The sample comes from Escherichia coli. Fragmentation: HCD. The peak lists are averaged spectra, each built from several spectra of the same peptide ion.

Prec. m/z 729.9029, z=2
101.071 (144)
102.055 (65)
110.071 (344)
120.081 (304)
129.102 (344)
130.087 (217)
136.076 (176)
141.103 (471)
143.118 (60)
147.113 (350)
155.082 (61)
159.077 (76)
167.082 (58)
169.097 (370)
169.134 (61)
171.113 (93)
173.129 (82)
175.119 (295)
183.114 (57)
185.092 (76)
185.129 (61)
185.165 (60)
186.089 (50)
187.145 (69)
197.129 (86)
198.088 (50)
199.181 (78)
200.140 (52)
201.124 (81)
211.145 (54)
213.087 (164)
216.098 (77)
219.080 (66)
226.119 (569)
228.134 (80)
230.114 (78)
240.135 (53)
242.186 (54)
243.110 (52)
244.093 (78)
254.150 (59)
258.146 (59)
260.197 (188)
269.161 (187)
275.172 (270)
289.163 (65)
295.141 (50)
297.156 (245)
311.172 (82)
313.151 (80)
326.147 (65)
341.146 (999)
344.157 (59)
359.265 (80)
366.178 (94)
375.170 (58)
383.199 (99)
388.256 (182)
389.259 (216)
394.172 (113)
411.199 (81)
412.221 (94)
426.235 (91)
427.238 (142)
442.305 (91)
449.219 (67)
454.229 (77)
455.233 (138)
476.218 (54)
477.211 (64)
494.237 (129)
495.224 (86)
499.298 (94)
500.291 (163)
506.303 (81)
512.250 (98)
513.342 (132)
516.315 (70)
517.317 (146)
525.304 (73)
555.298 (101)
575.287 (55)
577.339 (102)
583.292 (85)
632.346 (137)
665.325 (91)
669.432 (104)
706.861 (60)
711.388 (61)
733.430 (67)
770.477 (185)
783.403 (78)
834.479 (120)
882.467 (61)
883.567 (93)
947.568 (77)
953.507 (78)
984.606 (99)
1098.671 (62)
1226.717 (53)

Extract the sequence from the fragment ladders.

Given a precursor m/z of 729.9029 and a charge of 2+, the neutral mass equals 1457.791 Da.

Start at 19.018 (water plus a proton) and follow the y series from the C-terminus:
y1 147.113: +128.095 = K
y2 260.197: +113.084 = L/I
y3 359.265: +99.068 = V
y4 506.303: +147.038 = M(+15.99)
y5 577.339: +71.036 = A
y? 733.430: +156.091 = a gap that fits R, or G + V (order open)
y? 834.479: +101.049 = T
y? 947.568: +113.089 = L/I
From: last y ion; to: whole peptide (MH+); difference: 511.23 = residues not identified by this step

b ladder, starting at 1.007 for a proton, read from the N-terminus:
b2 169.097: +168.090 = a gap that fits A + P (order open)
b3 226.119: +57.022 = G
b4 297.156: +71.037 = A
b5 411.199: +114.043 = N
b6 512.250: +101.051 = T
b? 783.403: +271.153 = residues not identified by this step
b? 882.467: +99.064 = V
b? 953.507: +71.040 = A

Across the two ladders, b 783.403 to the complement of y 733.430: 57.03 = G

So far the sequence reads [168.090]GANTLTGVAM[+15.9949]VLK, with masses in place of the unread parts. L is written for L/I.

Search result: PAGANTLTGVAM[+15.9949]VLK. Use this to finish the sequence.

- PA: calculated 168.090, observed 168.090
Whole peptide: calculated 1457.791 Da, measured 1457.791.

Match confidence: 0.99
Fragment ions:
147.113 y1
260.197 y2
359.265 y3
506.303 y4
577.339 y5
733.430 y7
834.479 y8
947.568 y9
169.097 b2
226.119 b3
297.156 b4
411.199 b5
512.250 b6
783.403 b9
882.467 b10
953.507 b11
129.102 y1-18
130.087 y1-17
242.186 y2-18
442.305 y4-64
513.342 y5-64
669.432 y7-64
770.477 y8-64
883.567 y9-64
984.606 y10-64
1226.717 y13-64
394.172 b5-17
494.237 b6-18
495.224 b6-17
141.103 a2
269.161 a4
383.199 a5
228.134 internal GVA
240.135 internal TGV-18
243.110 internal GAN
258.146 internal TGV
344.157 internal GANT
375.170 internal GVAM[+15.9949]